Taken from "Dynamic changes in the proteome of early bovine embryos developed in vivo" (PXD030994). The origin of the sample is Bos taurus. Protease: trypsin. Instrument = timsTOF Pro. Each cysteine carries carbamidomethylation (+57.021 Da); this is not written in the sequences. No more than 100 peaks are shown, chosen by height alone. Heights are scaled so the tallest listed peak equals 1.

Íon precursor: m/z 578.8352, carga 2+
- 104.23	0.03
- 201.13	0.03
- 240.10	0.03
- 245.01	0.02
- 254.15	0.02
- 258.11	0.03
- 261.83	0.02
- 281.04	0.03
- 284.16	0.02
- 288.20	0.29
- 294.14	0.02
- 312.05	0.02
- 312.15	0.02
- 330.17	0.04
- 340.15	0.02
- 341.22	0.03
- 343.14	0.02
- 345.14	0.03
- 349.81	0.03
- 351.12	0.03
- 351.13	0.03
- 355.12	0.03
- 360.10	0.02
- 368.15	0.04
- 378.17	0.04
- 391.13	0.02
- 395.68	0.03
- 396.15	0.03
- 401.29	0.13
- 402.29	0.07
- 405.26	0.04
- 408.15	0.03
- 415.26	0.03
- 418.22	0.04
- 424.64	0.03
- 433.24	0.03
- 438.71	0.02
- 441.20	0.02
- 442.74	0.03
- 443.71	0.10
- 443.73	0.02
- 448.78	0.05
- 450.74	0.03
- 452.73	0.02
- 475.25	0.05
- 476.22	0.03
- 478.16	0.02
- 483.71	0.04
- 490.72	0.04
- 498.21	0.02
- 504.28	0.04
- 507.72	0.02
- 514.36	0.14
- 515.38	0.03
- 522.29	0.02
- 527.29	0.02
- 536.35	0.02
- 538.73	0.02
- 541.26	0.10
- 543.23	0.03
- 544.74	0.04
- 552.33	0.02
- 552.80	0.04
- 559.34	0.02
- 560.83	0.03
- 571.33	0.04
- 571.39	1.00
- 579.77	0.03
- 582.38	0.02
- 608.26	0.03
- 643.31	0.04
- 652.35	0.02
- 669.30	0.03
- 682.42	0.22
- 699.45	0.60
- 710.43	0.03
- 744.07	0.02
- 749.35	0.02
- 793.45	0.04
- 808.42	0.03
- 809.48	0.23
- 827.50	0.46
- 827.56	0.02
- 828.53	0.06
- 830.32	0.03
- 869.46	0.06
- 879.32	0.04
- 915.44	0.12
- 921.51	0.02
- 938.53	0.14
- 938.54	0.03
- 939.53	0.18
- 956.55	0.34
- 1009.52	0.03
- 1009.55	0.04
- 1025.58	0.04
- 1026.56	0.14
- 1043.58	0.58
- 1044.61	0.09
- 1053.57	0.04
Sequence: LSEQQGLLLR (firm, 99%)
Theoretical neutral mass: 1155.6612 Da
Error: -4.6 ppm
Share of listed intensity explained: 61%
Bond coverage: 8 of 9
From protein: Major vault protein (MVP, Q3SYU9)
Location: 326-335
Precursor neutral mass: 1155.656 Da
Identified fragments: {"288.20": "y(2) +LR", "401.29": "y(3) +L", "514.36": "y(4) +L", "571.39": "y(5) +G", "699.45": "y(6) +Q", "827.50": "y(7) +Q", "956.55": "y(8) +E", "1043.58": "y(9) +S", "522.29": "y(9)²⁺", "201.13": "b(2) +LS", "330.17": "b(3) +E", "643.31": "b(6) +QQG", "869.46": "b(8) +LL", "682.42": "y(6)-NH3", "938.54": "y(8)-H2O", "939.53": "y(8)-NH3", "1025.58": "y(9)-H2O", "1026.56": "y(9)-NH3", "312.15": "b(3)-H2O", "441.20": "b(4)-NH3", "240.10": "int. EQ-H2O", "258.11": "int. EQ", "402.29": "y(3) isotope"}